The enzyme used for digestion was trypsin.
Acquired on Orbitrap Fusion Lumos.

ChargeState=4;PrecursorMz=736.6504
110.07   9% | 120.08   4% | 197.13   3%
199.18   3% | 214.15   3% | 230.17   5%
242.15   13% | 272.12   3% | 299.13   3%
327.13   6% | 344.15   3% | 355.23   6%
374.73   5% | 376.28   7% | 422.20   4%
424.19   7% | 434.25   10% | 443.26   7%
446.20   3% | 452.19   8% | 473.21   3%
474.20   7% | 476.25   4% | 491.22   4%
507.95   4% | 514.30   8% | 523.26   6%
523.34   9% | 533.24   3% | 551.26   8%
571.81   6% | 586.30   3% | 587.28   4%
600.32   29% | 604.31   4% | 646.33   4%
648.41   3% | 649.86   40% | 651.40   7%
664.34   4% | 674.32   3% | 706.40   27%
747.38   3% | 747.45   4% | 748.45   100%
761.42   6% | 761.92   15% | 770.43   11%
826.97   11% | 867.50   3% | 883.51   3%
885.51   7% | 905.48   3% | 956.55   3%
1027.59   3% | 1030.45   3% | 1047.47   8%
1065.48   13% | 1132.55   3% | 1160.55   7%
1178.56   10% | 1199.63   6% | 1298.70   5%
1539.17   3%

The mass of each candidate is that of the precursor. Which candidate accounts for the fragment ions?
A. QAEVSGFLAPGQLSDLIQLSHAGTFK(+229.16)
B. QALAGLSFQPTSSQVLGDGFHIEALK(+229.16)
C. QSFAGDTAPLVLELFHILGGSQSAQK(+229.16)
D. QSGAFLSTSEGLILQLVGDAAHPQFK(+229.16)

Answer: D
Tally of matched b and y ions: 3 for A, 1 for B, 2 for C and 24 for D.

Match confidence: secure, 99%
Fragment assignments:
  110.07 immonium H
  120.08 immonium F
  214.15 LQ-28 internal
  230.17 tag ion
  242.15 LQ internal
  272.12 VGD internal
  327.13 b4-17
  344.15 b4
  355.23 ILQ internal
  374.73 y4^2+
  376.28 y1
  443.26 y5^2+
  473.21 b5-18
  474.20 b5-17
  491.22 b5
  514.30 y7^2+
  523.34 y2
  571.81 y8^2+
  586.30 b6-18
  587.28 b6-17
  600.32 y9^2+
  604.31 b6
  649.86 y10^2+
  651.40 y3
  674.32 b7-17
  706.40 y11^2+
  748.45 y4
  761.42 y12-18^2+
  761.92 y12-17^2+
  770.43 y12^2+
  826.97 y13^2+
  883.51 y14^2+
  885.51 y5
  956.55 y6
  1027.59 y7
  1047.47 b11-18
  1065.48 b11
  1160.55 b12-18
  1178.56 b12
  1199.63 y9
  1298.70 y10